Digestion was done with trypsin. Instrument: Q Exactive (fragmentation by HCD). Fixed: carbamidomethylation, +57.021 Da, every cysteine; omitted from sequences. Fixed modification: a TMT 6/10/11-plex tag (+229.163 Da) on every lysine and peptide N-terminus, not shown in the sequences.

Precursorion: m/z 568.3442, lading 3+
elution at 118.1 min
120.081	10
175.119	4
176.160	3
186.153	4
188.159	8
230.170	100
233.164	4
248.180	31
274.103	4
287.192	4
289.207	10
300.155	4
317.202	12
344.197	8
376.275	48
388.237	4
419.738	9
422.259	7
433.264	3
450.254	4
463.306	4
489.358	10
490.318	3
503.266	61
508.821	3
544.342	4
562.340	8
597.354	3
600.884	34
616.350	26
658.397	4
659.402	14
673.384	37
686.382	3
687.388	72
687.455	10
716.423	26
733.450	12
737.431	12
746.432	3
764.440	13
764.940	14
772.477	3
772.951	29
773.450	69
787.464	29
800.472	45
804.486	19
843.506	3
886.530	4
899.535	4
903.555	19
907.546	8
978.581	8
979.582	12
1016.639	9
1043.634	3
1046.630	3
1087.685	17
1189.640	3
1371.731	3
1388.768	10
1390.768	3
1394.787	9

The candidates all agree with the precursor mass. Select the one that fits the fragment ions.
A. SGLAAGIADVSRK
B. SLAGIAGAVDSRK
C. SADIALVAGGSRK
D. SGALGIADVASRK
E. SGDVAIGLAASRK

C.

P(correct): 98%
Interpreted peaks: cleaved tag (230.170), a(1) (289.207), int. ADI (300.155), b(1) (317.202), y(1) (376.275), b(2) (388.237), b(3) (503.266), y(8)^2 (508.821), y(9)^2 (544.342), prec-H2O^3 (562.340), y(10)^2 (600.884), b(4) (616.350), y(11)^2 (658.397), y(4)-NH3 (659.402), b(5) (687.388), y(5)-NH3 (716.423), y(5) (733.450), a(6) (772.477), y(6)-NH3 (787.464), b(6) (800.472), y(6) (804.486), y(7)-NH3 (886.530), b(7) (899.535), y(7) (903.555), y(8) (1016.639), y(9) (1087.685)